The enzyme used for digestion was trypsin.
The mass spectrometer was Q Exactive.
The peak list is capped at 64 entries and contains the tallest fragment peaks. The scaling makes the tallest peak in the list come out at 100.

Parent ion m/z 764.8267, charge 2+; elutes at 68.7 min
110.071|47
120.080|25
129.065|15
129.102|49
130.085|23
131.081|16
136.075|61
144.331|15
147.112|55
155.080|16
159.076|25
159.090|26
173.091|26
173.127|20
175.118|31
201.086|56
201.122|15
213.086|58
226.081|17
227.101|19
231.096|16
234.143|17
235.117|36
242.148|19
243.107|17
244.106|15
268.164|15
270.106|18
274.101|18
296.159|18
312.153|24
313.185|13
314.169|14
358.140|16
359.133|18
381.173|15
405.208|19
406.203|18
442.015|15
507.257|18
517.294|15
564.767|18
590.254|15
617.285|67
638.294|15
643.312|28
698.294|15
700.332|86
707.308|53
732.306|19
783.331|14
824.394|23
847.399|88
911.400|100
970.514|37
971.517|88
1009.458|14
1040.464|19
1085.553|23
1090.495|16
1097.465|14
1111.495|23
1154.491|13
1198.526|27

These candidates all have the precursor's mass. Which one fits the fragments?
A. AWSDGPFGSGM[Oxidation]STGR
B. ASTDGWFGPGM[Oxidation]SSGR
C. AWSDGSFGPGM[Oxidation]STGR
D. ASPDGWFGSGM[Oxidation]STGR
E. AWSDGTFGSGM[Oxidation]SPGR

Result: B, ASTDGWFGPGM[Oxidation]SSGR. Matched b and y ions stand at 1 for A, 7 for B, 1 for C, 2 for D and 3 for E.

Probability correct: 0.98
Assigned peaks:
175.118 y1
406.203 y4
707.308 y7
911.400 y9
1097.465 y10
1154.491 y11
159.076 b2
643.312 y7-CH4SO
700.332 y8-CH4SO
847.399 y9-CH4SO
1090.495 y11-CH4SO
131.081 a2
120.080 imm(F)
159.090 imm(W)
Further peaks fit a co-eluting peptide: ETVSAESSVMC[Carbamidomethyl]LSK/2 at m/z 764.36, with y1 147.112, b2 231.096, y2 234.143, y4 507.257, y5 638.294, y7 824.394, y9 1040.464